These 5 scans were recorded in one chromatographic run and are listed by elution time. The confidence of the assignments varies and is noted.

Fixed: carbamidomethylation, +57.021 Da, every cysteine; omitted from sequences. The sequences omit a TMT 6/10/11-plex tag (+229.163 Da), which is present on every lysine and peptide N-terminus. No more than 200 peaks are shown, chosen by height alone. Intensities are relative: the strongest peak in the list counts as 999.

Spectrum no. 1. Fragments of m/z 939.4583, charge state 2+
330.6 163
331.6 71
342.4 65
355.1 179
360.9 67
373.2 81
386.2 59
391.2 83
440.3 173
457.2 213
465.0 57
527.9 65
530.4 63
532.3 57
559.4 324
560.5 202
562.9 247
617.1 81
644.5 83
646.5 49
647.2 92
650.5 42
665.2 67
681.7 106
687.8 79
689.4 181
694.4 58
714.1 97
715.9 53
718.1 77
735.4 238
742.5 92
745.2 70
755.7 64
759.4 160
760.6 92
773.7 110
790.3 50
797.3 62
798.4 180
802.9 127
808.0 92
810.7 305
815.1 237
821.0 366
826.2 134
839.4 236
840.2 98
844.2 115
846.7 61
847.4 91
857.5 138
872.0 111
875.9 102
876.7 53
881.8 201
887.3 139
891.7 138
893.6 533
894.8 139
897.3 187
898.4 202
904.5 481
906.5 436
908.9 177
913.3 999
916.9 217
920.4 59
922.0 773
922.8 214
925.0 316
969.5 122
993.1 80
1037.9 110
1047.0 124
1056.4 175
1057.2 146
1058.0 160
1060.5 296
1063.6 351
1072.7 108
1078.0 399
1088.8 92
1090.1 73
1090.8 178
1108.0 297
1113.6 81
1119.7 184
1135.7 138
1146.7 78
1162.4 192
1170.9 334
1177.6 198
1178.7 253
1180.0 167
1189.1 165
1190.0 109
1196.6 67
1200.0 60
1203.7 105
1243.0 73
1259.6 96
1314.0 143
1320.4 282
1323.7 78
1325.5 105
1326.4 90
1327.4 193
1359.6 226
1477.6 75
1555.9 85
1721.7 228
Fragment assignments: none
Peptide call: unidentified

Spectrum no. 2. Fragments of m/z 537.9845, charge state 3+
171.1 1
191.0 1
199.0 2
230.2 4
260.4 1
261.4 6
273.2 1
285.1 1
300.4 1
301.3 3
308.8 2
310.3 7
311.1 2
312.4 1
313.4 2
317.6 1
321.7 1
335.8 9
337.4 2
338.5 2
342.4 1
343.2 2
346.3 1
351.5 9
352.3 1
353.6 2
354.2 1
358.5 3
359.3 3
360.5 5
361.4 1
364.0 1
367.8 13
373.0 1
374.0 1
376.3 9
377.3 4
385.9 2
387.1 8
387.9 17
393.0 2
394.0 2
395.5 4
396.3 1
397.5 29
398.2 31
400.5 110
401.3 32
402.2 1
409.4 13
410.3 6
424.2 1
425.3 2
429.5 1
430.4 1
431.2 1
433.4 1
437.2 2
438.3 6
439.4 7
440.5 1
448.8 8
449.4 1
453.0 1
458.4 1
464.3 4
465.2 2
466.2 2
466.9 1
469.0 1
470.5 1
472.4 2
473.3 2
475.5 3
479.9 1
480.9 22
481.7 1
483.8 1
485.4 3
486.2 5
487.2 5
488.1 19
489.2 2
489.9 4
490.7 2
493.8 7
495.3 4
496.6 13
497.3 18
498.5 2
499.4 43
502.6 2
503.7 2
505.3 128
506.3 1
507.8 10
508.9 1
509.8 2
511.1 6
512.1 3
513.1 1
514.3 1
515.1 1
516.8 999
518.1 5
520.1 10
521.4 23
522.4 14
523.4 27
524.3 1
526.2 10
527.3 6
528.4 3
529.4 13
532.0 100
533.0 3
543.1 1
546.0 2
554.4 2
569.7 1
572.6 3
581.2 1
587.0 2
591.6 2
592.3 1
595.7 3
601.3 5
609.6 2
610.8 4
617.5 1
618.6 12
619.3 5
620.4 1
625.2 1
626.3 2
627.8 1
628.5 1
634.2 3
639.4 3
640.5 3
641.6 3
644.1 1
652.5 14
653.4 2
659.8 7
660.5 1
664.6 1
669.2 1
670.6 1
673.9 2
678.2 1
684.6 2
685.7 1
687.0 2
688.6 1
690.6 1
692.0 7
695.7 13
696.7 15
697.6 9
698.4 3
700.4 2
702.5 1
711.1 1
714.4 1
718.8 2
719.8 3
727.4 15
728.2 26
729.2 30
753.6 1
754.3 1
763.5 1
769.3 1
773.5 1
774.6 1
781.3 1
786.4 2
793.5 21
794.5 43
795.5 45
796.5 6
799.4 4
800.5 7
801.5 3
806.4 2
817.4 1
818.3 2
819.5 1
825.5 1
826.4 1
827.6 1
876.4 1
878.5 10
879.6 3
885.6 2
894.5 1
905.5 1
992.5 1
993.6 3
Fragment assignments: none
Peptide call: not identified

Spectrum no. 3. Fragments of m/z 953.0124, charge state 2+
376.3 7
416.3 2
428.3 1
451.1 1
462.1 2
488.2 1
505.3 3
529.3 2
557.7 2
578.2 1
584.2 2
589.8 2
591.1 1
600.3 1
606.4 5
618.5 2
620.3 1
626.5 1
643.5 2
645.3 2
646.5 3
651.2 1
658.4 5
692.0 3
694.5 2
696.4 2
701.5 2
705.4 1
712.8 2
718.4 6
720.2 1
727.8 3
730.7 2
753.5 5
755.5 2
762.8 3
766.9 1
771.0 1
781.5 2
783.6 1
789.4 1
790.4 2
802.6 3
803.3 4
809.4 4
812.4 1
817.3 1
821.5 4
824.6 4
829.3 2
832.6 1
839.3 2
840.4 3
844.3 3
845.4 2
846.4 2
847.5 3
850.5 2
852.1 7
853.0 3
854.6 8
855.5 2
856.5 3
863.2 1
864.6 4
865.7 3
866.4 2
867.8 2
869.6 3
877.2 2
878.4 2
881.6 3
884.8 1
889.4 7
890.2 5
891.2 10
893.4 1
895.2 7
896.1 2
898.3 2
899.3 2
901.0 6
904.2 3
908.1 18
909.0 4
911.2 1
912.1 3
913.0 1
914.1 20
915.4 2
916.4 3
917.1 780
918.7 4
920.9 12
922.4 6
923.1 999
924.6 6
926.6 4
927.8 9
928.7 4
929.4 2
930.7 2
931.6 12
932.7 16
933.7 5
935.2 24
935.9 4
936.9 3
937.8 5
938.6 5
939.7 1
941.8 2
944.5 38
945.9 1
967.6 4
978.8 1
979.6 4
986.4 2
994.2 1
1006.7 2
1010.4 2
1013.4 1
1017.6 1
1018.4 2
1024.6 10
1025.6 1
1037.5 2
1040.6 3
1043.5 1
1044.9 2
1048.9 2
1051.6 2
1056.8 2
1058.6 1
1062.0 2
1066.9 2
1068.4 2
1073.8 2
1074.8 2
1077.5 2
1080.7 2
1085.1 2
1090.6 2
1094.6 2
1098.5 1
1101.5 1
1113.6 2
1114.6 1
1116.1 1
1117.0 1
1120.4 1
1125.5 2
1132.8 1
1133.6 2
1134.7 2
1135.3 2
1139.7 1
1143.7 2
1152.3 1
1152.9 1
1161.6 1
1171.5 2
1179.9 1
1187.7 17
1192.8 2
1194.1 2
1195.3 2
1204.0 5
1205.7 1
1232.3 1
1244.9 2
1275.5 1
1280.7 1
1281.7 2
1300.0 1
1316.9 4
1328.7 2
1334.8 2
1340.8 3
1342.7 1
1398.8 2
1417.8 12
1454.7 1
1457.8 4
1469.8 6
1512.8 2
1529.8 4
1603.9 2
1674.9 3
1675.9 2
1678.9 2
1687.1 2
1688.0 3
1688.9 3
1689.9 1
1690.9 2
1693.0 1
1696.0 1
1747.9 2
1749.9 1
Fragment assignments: none
Peptide call: not identified

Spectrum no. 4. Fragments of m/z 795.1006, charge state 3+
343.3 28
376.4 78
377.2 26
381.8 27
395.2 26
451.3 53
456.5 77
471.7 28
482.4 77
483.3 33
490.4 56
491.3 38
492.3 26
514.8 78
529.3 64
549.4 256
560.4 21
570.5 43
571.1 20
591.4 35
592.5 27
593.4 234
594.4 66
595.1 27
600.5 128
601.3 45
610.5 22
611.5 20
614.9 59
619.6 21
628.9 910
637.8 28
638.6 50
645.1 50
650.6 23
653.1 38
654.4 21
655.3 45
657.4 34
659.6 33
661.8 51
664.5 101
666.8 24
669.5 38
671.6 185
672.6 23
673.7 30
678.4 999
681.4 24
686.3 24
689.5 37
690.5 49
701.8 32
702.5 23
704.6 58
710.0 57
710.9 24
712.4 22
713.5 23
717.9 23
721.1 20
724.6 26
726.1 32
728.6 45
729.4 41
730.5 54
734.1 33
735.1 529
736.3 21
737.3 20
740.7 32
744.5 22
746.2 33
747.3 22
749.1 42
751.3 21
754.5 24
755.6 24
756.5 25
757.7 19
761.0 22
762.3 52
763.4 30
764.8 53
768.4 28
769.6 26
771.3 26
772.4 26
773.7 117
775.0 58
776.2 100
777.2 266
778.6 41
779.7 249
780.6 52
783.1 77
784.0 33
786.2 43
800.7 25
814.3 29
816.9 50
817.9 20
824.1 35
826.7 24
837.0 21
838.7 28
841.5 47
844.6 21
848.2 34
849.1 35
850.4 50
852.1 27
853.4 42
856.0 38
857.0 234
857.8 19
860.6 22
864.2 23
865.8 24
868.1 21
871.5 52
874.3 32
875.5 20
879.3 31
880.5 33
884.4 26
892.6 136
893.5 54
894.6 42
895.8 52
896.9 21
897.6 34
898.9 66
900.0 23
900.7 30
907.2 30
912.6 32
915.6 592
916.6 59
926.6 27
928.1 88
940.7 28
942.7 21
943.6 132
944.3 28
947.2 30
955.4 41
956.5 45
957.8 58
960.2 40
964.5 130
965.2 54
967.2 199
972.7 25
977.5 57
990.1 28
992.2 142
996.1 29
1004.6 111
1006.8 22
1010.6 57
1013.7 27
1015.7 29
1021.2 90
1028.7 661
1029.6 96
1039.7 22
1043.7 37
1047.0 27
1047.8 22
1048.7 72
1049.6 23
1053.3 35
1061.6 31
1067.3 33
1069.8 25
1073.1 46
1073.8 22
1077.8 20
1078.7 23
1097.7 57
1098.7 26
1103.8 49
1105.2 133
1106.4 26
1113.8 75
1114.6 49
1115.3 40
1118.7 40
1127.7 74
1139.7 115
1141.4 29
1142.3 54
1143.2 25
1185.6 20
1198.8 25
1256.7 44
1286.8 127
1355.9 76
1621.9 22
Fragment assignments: none
Peptide call: none found

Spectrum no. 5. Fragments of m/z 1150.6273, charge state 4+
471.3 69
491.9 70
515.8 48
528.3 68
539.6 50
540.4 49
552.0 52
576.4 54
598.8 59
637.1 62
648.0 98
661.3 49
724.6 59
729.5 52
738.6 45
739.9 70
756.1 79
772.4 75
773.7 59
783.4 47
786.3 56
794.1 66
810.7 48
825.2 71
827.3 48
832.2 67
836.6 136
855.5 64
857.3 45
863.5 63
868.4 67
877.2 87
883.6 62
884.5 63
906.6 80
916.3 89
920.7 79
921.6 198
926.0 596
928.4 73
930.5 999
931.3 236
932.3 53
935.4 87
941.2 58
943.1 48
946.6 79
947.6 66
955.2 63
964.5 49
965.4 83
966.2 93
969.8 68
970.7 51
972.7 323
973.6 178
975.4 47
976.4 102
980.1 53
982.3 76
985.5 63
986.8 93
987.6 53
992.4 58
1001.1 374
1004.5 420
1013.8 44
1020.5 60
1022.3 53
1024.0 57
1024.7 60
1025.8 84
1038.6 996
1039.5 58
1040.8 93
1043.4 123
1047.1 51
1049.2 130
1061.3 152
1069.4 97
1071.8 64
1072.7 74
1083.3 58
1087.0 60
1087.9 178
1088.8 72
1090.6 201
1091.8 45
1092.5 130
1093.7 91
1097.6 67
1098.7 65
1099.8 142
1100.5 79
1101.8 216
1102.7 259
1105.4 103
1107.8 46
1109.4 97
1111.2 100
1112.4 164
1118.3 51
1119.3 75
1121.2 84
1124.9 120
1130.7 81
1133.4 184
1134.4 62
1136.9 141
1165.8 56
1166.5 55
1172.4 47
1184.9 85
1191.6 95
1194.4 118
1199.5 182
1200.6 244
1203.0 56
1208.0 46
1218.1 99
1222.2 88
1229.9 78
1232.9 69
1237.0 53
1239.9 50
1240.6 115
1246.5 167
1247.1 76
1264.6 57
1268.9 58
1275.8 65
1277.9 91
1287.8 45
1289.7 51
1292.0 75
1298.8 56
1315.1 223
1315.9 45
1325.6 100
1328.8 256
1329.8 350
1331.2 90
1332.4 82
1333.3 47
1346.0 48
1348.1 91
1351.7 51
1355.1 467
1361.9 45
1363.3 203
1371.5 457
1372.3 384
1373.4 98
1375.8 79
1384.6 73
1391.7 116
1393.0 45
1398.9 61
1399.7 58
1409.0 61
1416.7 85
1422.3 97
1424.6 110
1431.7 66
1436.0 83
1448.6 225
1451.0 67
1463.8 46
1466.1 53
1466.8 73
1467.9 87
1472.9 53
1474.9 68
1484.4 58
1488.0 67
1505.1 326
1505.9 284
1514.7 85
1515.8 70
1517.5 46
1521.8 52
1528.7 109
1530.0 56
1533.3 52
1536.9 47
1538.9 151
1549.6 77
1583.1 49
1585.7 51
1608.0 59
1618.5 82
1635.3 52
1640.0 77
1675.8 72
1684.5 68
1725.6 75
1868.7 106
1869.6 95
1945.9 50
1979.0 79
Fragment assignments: none
Peptide call: no reliable match

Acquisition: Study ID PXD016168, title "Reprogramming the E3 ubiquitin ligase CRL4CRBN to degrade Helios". The biological material was derived from Homo sapiens. The proteins had been digested by trypsin. MS/MS on Orbitrap Fusion Lumos, fragmentation by CID. Expect fragment mass errors of up to 0.5 m/z.